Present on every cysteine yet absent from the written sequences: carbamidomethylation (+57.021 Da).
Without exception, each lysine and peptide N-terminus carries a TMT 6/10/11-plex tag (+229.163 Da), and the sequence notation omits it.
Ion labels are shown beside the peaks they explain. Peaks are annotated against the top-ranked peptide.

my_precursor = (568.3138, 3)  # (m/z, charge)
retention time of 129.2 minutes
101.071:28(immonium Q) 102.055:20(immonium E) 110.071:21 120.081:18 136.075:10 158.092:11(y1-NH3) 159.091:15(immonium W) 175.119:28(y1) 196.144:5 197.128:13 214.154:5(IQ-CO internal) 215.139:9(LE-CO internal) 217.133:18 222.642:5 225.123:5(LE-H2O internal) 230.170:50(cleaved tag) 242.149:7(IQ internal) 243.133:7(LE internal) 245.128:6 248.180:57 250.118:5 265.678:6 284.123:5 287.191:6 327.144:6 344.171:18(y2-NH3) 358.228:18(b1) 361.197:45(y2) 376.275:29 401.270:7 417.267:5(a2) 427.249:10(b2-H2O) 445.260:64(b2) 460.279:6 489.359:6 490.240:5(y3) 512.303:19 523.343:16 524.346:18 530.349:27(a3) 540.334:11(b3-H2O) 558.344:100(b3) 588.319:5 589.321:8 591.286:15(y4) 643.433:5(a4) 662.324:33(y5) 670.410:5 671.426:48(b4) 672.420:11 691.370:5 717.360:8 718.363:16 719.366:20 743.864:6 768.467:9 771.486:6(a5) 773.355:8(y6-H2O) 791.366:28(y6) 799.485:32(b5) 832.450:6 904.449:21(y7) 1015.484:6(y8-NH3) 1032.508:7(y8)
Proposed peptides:
1. QSLIQLEATEWR: 0.99
Elemental formula: C73[13C]4H124N19[15N]O23
Calculated mass: 1701.9253 Da
Explained intensity: 65%
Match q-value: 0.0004
Protein match: Phostensin (Ppp1r18, Q8BQ30)
Position in protein: 251-262
Species: Mus musculus

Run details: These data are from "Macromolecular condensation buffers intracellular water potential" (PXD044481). This one is from Mus musculus. Digestion: trypsin. The instrument in this experiment was Q Exactive; ions were fragmented by HCD.